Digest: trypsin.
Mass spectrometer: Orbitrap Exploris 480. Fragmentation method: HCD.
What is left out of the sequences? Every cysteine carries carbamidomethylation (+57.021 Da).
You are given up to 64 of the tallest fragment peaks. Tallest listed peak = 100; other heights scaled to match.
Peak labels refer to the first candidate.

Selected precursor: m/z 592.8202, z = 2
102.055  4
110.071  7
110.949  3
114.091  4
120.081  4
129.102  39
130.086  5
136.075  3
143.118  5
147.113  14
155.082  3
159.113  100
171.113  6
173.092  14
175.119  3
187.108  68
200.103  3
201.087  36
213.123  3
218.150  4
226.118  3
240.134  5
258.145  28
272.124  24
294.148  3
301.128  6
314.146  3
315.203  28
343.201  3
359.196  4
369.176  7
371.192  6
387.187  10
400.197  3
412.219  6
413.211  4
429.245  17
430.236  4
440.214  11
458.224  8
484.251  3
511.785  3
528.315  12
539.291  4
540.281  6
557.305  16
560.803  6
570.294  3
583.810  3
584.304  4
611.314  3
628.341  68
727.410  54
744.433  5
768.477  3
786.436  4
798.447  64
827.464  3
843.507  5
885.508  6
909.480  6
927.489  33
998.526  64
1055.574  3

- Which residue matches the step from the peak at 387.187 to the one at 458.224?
  Difference 71.037, in line with alanine (A) (residue mass 71.037).

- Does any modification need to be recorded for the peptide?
  No, none.

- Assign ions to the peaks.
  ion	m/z
y1 +K	147.113
y2 +A	218.150
y3 +P	315.203
y4 +N	429.245
y5 +Q	557.305
y7 +VA	727.410
y8 +A	798.447
y9 +E	927.489
y10 +A	998.526
b2 +SV	187.108
b3 +A	258.145
b4 +E	387.187
b5 +A	458.224
y1-H2O	129.102
y1-NH3	130.086
y4-NH3	412.219
y5-NH3	540.281
y6-NH3	611.314
y9-H2O	909.480
b3-H2O	240.134
b4-H2O	369.176
b5-H2O	440.214
a2	159.113
parent-H2O^2	583.810
parent-NH3^2	584.304
VA-CO internal	143.118
VA internal	171.113
AE-CO internal	173.092
AQ internal	200.103
AE internal	201.087
AEA internal	272.124
AQN internal	314.146
VAEA internal	371.192
imm(E)	102.055

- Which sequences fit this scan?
  SVAEAVAQNPAK (almost certain)

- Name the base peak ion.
  The ion observed at m/z 159.113 is a2. It represents the first 2 residues (SV), charge 1+, minus CO.

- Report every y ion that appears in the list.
  y1, y2, y3, y4, y5, y7, y8, y9 and y10.

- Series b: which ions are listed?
  b2, b3, b4 and b5.